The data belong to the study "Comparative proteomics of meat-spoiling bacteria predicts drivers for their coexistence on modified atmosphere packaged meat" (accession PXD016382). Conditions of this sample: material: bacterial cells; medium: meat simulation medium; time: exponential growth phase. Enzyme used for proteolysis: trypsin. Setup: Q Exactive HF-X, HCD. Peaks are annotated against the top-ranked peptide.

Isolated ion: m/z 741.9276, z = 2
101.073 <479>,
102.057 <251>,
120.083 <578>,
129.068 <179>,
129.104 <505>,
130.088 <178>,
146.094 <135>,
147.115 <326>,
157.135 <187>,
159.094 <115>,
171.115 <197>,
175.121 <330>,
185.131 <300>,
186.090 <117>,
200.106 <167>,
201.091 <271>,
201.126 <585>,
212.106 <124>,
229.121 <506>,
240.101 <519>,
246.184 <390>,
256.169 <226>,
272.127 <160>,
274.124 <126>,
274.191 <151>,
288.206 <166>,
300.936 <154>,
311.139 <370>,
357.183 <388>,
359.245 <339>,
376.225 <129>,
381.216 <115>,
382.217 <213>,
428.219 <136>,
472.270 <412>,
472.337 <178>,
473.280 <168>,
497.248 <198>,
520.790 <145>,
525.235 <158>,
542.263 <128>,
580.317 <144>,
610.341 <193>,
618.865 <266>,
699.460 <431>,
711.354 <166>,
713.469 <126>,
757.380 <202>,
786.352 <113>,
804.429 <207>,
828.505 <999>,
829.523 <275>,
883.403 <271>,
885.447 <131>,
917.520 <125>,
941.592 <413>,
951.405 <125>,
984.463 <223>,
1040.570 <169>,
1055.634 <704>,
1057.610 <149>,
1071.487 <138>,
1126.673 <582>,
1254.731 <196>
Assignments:
- imm. Q, 101.073
- imm. E, 102.057
- y1+, 175.121
- a2+, 201.126
- b2+, 229.121
- y2+, 288.206
- b3+, 357.183
- y3+, 359.245
- b4+, 428.219
- b5-NH3+, 525.235
- b5+, 542.263
- y11-H2O++, 618.865
- y6+, 699.460
- y7+, 828.505
- y8+, 941.592
- y9+, 1055.634
- y10+, 1126.673
- y11+, 1254.731
Leading candidate: VEQANIENILALR (confidence 99%)
PTMs: none
Intensity explained: 42%
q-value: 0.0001
Precursor neutral mass: 1481.841 Da